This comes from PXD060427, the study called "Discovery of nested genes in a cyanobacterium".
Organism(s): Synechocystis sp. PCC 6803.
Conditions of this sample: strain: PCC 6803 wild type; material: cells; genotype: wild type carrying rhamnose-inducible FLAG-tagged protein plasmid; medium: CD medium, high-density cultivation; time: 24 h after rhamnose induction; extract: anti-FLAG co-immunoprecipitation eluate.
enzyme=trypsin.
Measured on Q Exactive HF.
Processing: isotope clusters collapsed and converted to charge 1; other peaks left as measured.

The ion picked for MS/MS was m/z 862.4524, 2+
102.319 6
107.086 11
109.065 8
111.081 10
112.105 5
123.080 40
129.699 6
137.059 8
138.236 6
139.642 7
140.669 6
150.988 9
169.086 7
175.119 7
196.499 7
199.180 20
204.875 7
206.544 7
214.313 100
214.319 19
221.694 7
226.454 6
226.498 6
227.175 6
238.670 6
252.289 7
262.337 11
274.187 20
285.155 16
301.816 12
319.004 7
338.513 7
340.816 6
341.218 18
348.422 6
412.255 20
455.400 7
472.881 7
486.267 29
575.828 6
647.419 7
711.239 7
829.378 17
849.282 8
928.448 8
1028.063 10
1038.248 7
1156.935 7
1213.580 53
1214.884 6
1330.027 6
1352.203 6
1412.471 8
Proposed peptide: LINAVGEVVNNDPDVR
Certainty: 0.99
Modified residues: none | Elemental formula: C73H122N22O26 | Calculated mass: 1722.8901 Da | Precursor mass error: +0.1 ppm | Intensity explained: 33% | Bonds covered: 9 of 15 | Species: Synechocystis sp. | Residues whose order the peaks leave open: G6-V8, N10-D12, P13-D14
Ion assignments:
* 175.119 = y_1
* 199.180 = a_2
* 227.175 = b_2
* 274.187 = y_2
* 285.155 = NAV internal
* 341.218 = b_3
* 412.255 = b_4
* 486.267 = y_4
* 829.378 = y_7
* 928.448 = y_8
* 1213.580 = y_11